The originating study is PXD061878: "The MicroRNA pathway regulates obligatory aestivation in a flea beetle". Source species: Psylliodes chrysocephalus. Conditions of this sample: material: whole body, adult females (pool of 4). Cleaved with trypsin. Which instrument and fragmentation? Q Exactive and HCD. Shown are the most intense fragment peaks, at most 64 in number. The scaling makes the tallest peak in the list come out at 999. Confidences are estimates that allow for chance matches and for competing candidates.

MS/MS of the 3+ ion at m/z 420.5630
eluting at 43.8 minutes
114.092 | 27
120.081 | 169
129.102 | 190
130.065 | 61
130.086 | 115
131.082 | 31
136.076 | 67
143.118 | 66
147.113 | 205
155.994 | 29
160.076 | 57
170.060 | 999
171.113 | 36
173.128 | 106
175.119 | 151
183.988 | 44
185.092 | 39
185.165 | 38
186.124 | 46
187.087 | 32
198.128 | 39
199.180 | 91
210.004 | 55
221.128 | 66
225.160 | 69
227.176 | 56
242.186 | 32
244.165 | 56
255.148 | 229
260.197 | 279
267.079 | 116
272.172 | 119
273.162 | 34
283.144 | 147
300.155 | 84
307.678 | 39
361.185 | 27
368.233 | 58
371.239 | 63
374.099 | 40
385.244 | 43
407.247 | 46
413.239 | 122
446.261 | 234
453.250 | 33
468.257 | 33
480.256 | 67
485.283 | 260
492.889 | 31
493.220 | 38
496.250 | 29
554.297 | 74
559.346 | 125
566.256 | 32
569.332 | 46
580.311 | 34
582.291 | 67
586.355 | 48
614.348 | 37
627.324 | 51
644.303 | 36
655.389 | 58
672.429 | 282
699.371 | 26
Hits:
- TFEGGIGINVPR | 90%
Error: +0.1 ppm
Intensity explained: 20%
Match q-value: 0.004
Protein match: UTP--glucose-1-phosphate uridylyltransferase (PSYICH_LOCUS2641, A0A9P0CL36)
Organism: Psylliodes chrysocephalus
Precursor neutral mass: 1258.667 Da
Fragment matches: y1 +R = 175.119; y2 +P = 272.172; y3 +V = 371.239; y3²⁺ = 186.124; y4 +N = 485.283; y6 +GI = 655.389; y2-NH3 = 255.148; y4-NH3 = 468.257; b7-H2O = 644.303; a2 = 221.128; Imm-F = 120.081